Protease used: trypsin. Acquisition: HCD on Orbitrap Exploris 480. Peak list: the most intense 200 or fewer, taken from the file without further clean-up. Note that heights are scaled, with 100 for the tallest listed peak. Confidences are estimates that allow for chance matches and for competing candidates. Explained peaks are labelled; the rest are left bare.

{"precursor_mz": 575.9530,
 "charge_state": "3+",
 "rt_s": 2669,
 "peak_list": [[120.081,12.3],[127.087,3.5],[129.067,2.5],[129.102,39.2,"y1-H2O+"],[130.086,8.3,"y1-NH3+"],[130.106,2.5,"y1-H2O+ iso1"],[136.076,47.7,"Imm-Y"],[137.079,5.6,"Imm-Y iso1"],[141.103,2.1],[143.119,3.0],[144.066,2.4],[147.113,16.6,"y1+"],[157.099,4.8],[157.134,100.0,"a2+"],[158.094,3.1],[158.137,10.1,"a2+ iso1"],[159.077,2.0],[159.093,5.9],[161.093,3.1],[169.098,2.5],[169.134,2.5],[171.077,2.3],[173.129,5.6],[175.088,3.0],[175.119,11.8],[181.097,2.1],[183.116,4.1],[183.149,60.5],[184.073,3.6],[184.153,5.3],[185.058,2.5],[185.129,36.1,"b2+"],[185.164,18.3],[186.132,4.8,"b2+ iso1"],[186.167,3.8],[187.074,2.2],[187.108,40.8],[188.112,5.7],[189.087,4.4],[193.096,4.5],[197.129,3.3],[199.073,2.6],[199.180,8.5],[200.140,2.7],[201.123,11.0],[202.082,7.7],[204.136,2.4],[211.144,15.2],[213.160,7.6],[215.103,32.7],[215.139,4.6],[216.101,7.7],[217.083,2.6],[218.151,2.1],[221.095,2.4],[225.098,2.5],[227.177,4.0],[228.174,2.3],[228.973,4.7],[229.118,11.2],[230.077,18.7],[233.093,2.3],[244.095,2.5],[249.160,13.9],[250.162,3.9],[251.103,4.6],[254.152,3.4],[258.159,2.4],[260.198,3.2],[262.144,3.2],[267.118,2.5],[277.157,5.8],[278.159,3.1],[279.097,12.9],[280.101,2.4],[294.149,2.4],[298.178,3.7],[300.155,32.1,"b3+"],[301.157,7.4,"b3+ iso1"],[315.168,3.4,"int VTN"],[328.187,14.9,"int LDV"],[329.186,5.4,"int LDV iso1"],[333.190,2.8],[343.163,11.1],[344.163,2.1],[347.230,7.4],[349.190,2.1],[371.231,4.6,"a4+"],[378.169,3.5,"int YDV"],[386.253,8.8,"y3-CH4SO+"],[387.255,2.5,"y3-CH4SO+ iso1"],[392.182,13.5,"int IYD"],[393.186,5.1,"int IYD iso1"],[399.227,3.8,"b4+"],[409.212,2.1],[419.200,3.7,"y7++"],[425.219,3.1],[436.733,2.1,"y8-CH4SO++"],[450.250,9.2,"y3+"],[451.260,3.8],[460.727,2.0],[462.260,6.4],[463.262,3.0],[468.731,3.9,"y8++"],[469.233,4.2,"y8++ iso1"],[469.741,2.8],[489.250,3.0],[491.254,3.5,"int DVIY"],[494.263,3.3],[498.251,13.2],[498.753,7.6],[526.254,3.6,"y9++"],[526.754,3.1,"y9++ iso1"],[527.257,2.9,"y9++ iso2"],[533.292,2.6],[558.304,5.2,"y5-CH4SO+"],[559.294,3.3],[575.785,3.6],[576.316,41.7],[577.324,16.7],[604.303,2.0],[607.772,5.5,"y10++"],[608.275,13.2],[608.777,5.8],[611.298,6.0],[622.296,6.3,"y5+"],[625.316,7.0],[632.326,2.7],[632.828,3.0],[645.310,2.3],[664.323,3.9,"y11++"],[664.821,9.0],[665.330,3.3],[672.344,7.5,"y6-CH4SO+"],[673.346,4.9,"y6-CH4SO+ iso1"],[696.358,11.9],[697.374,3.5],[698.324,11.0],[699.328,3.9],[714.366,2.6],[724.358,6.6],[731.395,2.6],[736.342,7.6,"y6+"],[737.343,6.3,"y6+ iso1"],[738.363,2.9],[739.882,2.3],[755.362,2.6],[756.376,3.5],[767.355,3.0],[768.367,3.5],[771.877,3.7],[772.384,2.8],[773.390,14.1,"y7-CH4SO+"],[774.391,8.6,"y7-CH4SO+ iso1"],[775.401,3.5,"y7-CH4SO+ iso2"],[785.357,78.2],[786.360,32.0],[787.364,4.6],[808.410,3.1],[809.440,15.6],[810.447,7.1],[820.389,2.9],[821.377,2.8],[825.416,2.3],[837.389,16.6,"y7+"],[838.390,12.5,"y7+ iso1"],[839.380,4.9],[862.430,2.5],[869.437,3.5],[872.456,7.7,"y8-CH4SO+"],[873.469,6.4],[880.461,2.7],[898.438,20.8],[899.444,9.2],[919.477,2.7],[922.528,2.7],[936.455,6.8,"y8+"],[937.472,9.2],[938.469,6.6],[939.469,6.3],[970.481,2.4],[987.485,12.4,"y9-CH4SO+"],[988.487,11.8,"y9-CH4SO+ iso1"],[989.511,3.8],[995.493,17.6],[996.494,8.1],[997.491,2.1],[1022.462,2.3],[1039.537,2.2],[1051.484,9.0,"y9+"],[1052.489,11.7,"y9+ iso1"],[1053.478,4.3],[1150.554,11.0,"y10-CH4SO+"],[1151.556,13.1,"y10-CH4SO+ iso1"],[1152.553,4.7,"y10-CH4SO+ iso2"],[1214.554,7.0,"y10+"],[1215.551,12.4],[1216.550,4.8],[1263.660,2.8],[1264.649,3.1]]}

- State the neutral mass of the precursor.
  1724.837 Da, the result of (m/z minus 1.00728) times 3.

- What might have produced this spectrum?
  1. ALDVIYDVTNGDM[Oxidation]RK | 0.99

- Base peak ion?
  The ion at m/z 157.134 is a2+, corresponding to the first 2 residues (AL), charge 1+, minus CO.